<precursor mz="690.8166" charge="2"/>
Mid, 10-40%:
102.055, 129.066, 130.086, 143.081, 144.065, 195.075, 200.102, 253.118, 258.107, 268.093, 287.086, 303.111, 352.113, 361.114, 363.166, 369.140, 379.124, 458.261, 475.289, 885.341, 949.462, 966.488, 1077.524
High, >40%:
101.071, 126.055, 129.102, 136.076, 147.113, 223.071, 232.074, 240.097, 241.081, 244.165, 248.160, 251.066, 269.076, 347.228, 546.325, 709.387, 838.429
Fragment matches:
| m/z | ion |
|---|---|
| 101.071 | imm Q |
| 102.055 | imm E |
| 129.102 | y1-H2O |
| 130.086 | y1-NH3 |
| 136.076 | imm Y |
| 144.065 | a1 |
| 147.113 | y1 |
| 200.102 | internal-AQ |
| 240.097 | internal-QE-H2O |
| 248.160 | y2 |
| 258.107 | internal-QE |
| 269.076 | b2-H2O |
| 287.086 | b2 |
| 347.228 | y3 |
| 363.166 | internal-YAQ |
| 458.261 | y4-NH3 |
| 475.289 | y4 |
| 546.325 | y5 |
| 709.387 | y6 |
| 838.429 | y7 |
| 949.462 | y8-NH3 |
| 966.488 | y8 |
| 1077.524 | y9-NH3 |
Putative peptide: (ac)-EDQQEYAQVTK
Reliability: very likely
Elemental formula: C58H89N15O24
Monoisotopic mass: 1379.6205 Da
Mass error: -1.3 ppm
Matched intensity: 63%
From protein: Eukaryotic translation initiation factor 4C (eIF1A, Q9NJB4)
Protein positions: 30-40
Protein's organism: Drosophila melanogaster
Precursor neutral mass: 1379.619 Da
Residues the ladder does not order: E1-D2

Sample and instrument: Biological source: Drosophila melanogaster. The sample was digested using trypsin. Mass spectrometer Q Exactive, fragmentation HCD.